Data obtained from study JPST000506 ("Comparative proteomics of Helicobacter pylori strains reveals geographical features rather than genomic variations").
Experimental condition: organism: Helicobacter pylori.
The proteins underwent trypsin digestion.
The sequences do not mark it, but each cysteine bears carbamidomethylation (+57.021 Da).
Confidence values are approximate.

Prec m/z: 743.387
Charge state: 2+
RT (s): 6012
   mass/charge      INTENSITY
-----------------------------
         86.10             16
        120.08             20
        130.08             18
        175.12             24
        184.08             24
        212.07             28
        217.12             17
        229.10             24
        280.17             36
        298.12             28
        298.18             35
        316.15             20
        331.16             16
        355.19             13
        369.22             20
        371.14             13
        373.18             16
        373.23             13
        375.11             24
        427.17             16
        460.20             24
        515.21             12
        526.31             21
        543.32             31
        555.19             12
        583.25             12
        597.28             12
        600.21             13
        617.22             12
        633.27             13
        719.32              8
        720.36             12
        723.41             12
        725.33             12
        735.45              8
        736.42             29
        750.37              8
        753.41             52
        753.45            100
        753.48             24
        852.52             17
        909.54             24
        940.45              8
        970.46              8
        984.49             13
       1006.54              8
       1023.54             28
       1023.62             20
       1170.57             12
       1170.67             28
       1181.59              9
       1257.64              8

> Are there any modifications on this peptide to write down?
No modifications to list.

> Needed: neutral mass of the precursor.
Neutral mass = 2 × (m/z − 1.00728) = 1484.759 Da.

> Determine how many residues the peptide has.
Residue count: 14.

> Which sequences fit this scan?
NNSFNGVPLPSLAR - 99%

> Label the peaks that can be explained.
175.12 (y1), 212.07 (b2-NH3), 229.10 (b2), 280.17 (internal LPS-H2O), 298.12 (b3-H2O), 298.18 (internal LPS), 369.22 (internal PSLA), 526.31 (y5-NH3), 543.32 (y5), 617.22 (b6-NH3), 735.45 (y7-H2O), 736.42 (y7-NH3), 753.45 (y7), 852.52 (y8), 909.54 (y9), 1006.54 (y10-NH3), 1023.62 (y10), 1170.67 (y11)

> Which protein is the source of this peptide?
Carboxynorspermidine/carboxyspermidine decarboxylase (A0A6F8EHN6, Helicobacter pylori), residues 371 to 384 (other genes whose proteins hold it: 1).

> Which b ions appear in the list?
b2.